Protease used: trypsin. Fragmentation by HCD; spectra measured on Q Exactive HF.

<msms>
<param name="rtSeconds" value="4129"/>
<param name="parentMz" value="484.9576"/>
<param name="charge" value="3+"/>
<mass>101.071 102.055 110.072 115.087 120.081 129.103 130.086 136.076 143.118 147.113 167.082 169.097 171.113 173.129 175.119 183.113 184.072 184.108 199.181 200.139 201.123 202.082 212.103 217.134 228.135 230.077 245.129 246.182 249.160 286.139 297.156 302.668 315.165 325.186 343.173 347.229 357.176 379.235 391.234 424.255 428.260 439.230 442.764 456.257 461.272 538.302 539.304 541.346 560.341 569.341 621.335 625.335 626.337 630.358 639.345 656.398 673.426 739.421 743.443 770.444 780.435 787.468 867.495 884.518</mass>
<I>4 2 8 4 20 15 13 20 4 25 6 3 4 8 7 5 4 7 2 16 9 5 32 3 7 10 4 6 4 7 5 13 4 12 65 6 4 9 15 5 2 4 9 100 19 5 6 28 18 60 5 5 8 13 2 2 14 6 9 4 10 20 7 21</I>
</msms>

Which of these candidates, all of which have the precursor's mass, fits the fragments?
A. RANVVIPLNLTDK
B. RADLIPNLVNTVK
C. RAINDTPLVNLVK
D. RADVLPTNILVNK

B; RADLIPNLVNTVK.

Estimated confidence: almost certain
Fragment matches:
  129.103 y1-H2O
  130.086 y1-NH3
  147.113 y1
  173.129 internal-TV-CO
  183.113 internal-TV-H2O
  184.108 internal-PN-CO
  200.139 internal-NL-CO
  201.123 internal-TV
  212.103 internal-PN
  228.135 internal-NL
  246.182 y2
  297.156 internal-VNT-H2O
  315.165 internal-VNT
  325.186 b6-NH3(2+)
  343.173 b3
  347.229 y3
  424.255 internal-PNLV
  428.260 a4
  439.230 b4-NH3
  442.764 y8(2+)
  456.257 b4
  461.272 y4
  538.302 internal-PNLVN
  541.346 a5
  560.341 y5
  569.341 b5
  639.345 internal-PNLVNT
  656.398 y6-NH3
  673.426 y6
  770.444 y7-NH3
  780.435 b7
  787.468 y7
  867.495 y8-NH3
  884.518 y8